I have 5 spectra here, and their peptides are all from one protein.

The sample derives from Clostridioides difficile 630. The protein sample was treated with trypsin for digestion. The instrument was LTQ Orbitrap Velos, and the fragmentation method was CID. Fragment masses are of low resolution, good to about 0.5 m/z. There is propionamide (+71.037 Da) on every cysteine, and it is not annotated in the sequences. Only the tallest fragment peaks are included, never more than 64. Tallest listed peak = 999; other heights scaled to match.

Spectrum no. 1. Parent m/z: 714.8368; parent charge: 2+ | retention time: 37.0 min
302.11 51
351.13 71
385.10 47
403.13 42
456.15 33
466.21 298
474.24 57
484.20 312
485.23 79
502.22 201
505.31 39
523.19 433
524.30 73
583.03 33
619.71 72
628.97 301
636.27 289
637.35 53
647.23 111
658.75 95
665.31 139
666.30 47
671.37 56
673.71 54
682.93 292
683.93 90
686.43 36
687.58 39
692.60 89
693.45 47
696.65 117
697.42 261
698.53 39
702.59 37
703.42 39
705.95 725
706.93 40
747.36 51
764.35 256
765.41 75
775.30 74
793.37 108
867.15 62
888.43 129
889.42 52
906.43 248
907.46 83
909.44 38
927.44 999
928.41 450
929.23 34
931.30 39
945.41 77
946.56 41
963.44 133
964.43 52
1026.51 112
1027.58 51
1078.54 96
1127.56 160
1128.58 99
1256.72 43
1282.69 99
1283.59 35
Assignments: b3 = 302.11, y3 = 351.13, b4-H2O = 385.10, b4 = 403.13, y4 = 466.21, a5 = 474.24, b5-H2O = 484.20, b5 = 502.22, y5 = 523.19, y5 iso1 = 524.30, y11++ = 628.97, y6 = 636.27, b6-H2O = 647.23, b6 = 665.31, b6 iso1 = 666.30, parent-H2O++ = 705.95, y7-NH3 = 747.36, y7 = 764.35, b7-H2O = 775.30, b7 = 793.37, b8-H2O = 888.43, b8 = 906.43, b8 iso1 = 907.46, y8-H2O = 909.44, y8 = 927.44, y8 iso1 = 928.41, b9-H2O = 945.41, b9 = 963.44, b9 iso1 = 964.43, y9 = 1026.51, y9 iso1 = 1027.58, b10 = 1078.54, y10 = 1127.56, y10 iso1 = 1128.58, y11 = 1256.72, b12 = 1282.69, b12 iso1 = 1283.59
Best hit: TAETVYQIGDGM[+15.9949]K - very strong

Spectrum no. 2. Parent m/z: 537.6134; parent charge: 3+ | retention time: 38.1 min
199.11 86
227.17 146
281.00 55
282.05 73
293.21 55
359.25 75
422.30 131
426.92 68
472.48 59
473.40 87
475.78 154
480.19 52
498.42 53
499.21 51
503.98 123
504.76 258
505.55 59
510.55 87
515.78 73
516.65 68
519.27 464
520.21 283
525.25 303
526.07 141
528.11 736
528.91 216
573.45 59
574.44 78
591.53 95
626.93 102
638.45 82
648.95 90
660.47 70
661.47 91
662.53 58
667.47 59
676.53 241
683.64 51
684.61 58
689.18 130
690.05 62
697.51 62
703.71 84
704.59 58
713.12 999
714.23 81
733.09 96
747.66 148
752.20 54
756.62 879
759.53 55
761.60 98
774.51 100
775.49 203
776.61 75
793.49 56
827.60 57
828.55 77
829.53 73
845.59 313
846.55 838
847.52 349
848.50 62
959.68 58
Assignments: y3 = 359.25, y4 = 473.40, y13+++ = 475.78, b10-H2O++ = 525.25, y10++ = 591.53, b12++ = 626.93, y11++ = 648.95, b13++ = 676.53, y12++ = 684.61, y13++ = 713.12, b14++ = 733.09, y14++ = 756.62, y7 = 759.53
Best hit: VSGADRHETNANVIK - very strong

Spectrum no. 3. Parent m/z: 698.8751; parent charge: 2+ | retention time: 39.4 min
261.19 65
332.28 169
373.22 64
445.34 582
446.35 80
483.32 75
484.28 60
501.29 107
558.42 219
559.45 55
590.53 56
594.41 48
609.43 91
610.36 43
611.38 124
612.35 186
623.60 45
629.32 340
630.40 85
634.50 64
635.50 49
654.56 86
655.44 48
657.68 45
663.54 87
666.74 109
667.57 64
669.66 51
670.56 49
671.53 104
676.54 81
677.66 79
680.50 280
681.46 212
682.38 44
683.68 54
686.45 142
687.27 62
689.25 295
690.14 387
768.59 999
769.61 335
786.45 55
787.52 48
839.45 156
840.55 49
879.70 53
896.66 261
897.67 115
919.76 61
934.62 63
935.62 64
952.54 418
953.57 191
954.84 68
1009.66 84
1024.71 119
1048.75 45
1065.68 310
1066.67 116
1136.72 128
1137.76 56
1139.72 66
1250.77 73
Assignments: y2 = 261.19, y3 = 332.28, b4 = 373.22, y4 = 445.34, y4 iso1 = 446.35, b5-H2O = 483.32, b5 = 501.29, y5 = 558.42, y5 iso1 = 559.45, b6-H2O = 611.38, b6-NH3 = 612.35, b6 = 629.32, b6 iso1 = 630.40, y12-H2O++ or y6-NH3 = 654.56, y12++ = 663.54, y6 = 671.53, parent-H2O++ = 690.14, y7 = 768.59, y7 iso1 = 769.61, b8 = 839.45, b8 iso1 = 840.55, y8-NH3 = 879.70, y8 = 896.66, y8 iso1 = 897.67, b9-H2O = 934.62, b9-NH3 = 935.62, b9 = 952.54, b9 iso1 = 953.57, y9 = 1024.71, b10-NH3 = 1048.75, b10 = 1065.68, b10 iso1 = 1066.67, b11 = 1136.72, b11 iso1 = 1137.76, y10 = 1139.72
Best hit: AGEDQQPIILANK - very strong

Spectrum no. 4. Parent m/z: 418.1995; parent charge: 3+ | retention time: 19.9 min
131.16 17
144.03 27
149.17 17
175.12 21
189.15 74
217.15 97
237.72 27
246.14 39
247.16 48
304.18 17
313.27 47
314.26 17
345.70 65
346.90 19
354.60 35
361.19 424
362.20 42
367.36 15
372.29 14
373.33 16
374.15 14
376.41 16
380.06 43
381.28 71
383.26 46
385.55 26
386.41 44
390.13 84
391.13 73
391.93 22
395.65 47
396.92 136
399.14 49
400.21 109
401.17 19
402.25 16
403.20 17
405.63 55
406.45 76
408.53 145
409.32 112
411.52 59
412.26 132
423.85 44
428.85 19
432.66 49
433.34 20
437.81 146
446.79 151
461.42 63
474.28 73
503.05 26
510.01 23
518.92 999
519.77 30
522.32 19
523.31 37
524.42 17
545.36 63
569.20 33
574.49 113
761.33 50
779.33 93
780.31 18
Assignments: y1 = 175.12, a2 = 189.15, b2 = 217.15, y3 = 361.19, y3 iso1 = 362.20, b7++ = 390.13, parent-H2O+++ = 412.26, b8-H2O++ = 437.81, b8++ = 446.79, y8++ = 461.42, y4 = 474.28, y9++ = 518.92, y5 = 545.36, b7-H2O = 761.33, b7 = 779.33, b7 iso1 = 780.31
Best hit: DTDKTM[+15.9949]ALGER - very strong

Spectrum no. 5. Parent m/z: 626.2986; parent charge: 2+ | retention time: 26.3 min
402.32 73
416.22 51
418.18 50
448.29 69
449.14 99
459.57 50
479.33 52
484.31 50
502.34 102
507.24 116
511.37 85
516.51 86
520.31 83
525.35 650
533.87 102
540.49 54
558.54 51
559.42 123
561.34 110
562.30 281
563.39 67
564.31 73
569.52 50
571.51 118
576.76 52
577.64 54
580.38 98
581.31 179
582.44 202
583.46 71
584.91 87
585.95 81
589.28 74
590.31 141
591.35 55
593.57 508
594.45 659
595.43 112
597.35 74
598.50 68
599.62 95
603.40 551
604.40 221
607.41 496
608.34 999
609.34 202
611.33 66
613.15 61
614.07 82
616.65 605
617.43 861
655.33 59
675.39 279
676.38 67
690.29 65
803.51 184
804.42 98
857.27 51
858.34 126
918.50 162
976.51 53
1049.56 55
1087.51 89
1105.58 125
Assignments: y7++ = 402.32, y4 = 448.29, b4 = 449.14, y9++ = 525.35, y5 = 562.30, y5 iso1 = 563.39, parent-H2O++ = 617.43, y6 = 675.39, y6 iso1 = 676.38, b6 = 690.29, y7 = 803.51, y8 = 918.50, b9 = 976.51, y9 = 1049.56, b10-H2O = 1087.51, b10 = 1105.58
Best hit: SDMDKLNTAEK - very strong

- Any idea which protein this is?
  N-acetylmuramoyl-L-alanine amidase,autolysin cwp6 (cwp6, Q183L9).

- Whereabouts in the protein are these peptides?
  AGEDQQPIILANK (317-329), VSGADRHETNANVIK (378-392), TAETVYQIGDGMK (448-460), DTDKTMALGER (541-551), SDMDKLNTAEK (648-658).

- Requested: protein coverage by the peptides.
  63 of 675 residues, which is 9%.